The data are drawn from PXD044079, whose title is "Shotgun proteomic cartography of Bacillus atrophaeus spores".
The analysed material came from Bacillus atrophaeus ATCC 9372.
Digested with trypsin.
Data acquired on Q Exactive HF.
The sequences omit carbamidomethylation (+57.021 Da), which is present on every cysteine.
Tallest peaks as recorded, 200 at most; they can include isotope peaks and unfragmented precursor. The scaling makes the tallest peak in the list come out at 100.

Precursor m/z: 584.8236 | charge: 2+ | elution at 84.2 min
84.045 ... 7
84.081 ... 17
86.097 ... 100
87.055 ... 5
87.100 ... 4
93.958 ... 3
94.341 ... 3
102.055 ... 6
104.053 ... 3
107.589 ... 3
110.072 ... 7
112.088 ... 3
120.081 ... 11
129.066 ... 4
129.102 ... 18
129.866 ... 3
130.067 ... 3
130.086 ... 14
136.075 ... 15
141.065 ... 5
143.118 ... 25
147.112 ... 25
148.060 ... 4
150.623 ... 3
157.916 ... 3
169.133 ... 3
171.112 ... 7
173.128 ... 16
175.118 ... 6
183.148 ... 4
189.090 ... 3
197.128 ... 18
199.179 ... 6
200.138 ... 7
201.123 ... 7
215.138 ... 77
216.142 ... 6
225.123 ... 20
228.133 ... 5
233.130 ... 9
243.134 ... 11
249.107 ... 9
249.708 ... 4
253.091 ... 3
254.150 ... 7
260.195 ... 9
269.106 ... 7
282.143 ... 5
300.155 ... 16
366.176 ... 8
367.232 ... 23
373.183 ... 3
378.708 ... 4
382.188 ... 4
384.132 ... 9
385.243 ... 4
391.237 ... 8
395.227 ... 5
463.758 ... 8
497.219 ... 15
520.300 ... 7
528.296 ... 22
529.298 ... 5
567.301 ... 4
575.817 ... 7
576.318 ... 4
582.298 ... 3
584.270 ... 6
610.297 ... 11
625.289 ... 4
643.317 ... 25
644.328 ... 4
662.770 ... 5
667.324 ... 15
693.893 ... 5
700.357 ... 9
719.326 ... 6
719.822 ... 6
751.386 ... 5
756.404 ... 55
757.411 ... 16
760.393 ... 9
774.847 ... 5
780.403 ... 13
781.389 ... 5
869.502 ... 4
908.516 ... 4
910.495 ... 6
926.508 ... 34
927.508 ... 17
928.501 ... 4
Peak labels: 147.112 = y1 +K; 260.195 = y2 +I; 391.237 = y3 +M; 528.296 = y4 +H; 643.317 = y5 +D; 756.404 = y6 +I; 378.708 = y6^2+; 869.502 = y7 +I; 926.508 = y8 +G; 463.758 = y8^2+; 520.300 = y9^2+ +L; 243.134 = b2 +EL; 300.155 = b3 +G; 129.102 = y1-H2O; 130.086 = y1-NH3; 225.123 = b2-H2O; 282.143 = b3-H2O; 395.227 = b4-H2O; 760.393 = b7-H2O; 102.055 = a1; 215.138 = a2; 575.817 = prec-H2O^2+; 143.118 = int LG-CO; 171.112 = int LG; 253.091 = int DH; 269.106 = int HM; 366.176 = int IDH; 382.188 = int HMI; 384.132 = int DHM; 497.219 = int IDHM; 84.045 = imm E-H2O; 84.081 = imm K-NH3; 86.097 = imm L/I; 104.053 = imm M; 110.072 = imm H; 87.100 = imm L/I isotope; 216.142 = a2 isotope; 529.298 = y4 isotope; 576.318 = prec-H2O^2+ isotope; 757.411 = y6 isotope; 927.508 = y8 isotope
Match: ELGIIDHMIK (prob. 99%)
Modified residues: none; Formula: C52H89N13O15S; Precursor error: +0.4 ppm; Backbone bonds with an ion: 9 of 9; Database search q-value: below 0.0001